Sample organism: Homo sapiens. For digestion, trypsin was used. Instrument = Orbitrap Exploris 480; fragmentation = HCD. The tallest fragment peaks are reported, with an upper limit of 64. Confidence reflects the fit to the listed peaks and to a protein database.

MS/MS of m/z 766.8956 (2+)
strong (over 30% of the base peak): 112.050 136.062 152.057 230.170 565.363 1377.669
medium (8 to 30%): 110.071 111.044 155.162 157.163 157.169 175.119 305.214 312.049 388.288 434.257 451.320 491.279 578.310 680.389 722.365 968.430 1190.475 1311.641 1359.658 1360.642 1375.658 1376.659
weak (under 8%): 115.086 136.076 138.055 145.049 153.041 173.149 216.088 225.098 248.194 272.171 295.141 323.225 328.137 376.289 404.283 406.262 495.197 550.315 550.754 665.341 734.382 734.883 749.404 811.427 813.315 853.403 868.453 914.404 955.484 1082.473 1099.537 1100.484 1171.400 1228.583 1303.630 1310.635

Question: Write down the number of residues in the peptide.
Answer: Its length is 9 residues.

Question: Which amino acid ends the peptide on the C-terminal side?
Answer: Lysine, symbol K.

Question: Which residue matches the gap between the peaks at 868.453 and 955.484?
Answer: The distance between the peaks is 87.031, which fits the residue mass of serine (S), 87.032.

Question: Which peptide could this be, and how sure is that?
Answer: (tmtpro)-EGSSGMDNK(tmtpro) (99%)

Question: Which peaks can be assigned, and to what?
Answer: 305.214 is cleaved tag, 406.262 is a1, 434.257 is b1, 451.320 is y1, 491.279 is b2, 550.315 is a3, 565.363 is y2, 578.310 is b3, 665.341 is b4, 680.389 is y3, 722.365 is b5, 811.427 is y4, 853.403 is b6, 868.453 is y5, 955.484 is y6, 968.430 is b7, 1082.473 is b8, 1099.537 is y8

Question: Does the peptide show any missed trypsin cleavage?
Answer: No site was missed.

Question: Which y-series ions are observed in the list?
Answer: y1, y2, y3, y4, y5, y6 and y8.